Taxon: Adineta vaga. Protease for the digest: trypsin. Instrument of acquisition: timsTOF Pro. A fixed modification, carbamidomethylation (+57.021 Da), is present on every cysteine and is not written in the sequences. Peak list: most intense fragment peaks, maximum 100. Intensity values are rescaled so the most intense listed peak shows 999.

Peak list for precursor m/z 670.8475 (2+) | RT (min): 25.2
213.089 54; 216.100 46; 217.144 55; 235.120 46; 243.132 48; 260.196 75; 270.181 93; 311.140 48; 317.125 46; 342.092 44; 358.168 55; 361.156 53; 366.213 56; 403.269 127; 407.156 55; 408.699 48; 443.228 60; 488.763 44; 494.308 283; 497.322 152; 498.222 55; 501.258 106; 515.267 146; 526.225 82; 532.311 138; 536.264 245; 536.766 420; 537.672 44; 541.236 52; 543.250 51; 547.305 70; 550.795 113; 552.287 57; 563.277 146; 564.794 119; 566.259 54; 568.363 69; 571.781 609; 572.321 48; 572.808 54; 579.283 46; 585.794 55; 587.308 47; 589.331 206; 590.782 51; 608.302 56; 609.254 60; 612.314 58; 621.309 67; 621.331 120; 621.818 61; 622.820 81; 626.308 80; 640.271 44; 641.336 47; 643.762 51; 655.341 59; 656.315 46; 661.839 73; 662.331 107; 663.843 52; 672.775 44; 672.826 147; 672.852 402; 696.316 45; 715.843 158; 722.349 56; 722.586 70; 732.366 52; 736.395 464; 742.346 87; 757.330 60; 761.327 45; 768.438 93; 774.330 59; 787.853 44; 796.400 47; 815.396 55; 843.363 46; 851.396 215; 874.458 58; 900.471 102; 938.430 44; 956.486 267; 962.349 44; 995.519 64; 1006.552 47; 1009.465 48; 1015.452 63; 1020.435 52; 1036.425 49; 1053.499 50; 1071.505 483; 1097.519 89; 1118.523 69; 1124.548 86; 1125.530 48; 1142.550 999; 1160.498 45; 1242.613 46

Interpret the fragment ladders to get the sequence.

The precursor ion at m/z 670.8475 carries charge 2+, so its neutral mass is 1339.680 Da.

y series read C-terminus first; origin at water plus a proton (19.018):
y? 403.269: +384.251 = an unresolved gap
y? 532.311: +129.042 = E
y? 589.331: +57.020 = G
y? 736.395: +147.064 = F
y? 956.486: +220.091 = a gap (could be G + Y, in either order)
y? 1071.505: +115.019 = D
y? 1142.550: +71.045 = A
Delta mass, final y ion to intact peptide (MH+): 198.14 = a mass that would fit V + V

Here is the b series, read from the N-terminus and starting from a proton (1.007):
b? 270.181: +269.174 = a gap (could be L/I + R, in either order)
b? 938.430: +668.249 = an unresolved gap
b? 1009.465: +71.035 = A
Remaining mass between the last b ion and MH+ - H2O: 313.21 = an unresolved gap

These steps get as far as <gap 198.14>AD<gap 220.091>FGEA<gap 313.21>, leaving the gaps open.

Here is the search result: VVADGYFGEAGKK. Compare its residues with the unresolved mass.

VV weighs 198.137, for the gap of 198.14.
GY weighs 220.085, for the gap of 220.091.
GKK weighs 313.211, for the gap of 313.21.
The whole peptide comes to 1339.677 Da, against 1339.680 measured.

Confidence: 0.99
Ions assigned: 1142.550 y11; 571.781 y11^2; 1071.505 y10; 736.395 y7; 956.486 y9; 536.264 y10^2; 589.331 y6; 532.311 y5; 403.269 y4; 662.331 parent-17^2; 270.181 b3; 1124.548 y11-18; 661.839 parent-18^2; 621.309 y12^2; 612.314 y12-18^2; 407.156 internal ADGY; 1053.499 y10-18; 1009.465 b10; 1125.530 y11-17; 938.430 b9